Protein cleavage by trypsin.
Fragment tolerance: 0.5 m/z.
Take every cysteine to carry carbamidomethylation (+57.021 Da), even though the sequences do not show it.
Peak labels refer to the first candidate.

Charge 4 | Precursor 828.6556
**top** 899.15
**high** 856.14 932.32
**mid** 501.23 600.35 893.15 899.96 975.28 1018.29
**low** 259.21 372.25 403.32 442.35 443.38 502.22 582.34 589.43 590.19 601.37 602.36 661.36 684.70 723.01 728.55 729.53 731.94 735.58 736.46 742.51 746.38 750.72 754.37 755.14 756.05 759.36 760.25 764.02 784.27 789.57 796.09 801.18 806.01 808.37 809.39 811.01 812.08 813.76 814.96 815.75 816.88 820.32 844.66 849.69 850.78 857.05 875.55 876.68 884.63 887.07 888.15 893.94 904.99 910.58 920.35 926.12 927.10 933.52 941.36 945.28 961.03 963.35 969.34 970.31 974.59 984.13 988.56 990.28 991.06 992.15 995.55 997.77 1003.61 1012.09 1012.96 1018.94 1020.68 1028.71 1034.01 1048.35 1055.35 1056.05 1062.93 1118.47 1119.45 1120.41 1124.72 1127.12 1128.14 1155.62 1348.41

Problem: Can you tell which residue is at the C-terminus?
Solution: R = arginine.

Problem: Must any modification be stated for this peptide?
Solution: No modification to report.

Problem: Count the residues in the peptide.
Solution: Residue count: 29.

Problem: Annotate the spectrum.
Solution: 442.35 = y4 | 600.35 = y6 +GT | 811.01 = y15++ | 884.63 = y16++ +F | 856.14 = y23+++ | 899.15 = y24+++ +E | 975.28 = y26+++ +EV | 1018.29 = y27+++ +E | 582.34 = y6-H2O | 501.23 = b4-H2O | 893.15 = y24-H2O+++ or y24-NH3+++ | 932.32 = y25+++ or y17-H2O++ | 443.38 = y4 isotope | 502.22 = b4-H2O isotope | 601.37 = y6 isotope

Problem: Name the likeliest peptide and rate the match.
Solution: EMEEVETNLQEVIFDHLHATAFQGTPLGR (99%)

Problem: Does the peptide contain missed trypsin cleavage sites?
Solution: Missed cleavages: none.

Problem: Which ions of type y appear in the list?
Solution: y4, y6, y15, y16, y23, y24, y26 and y27.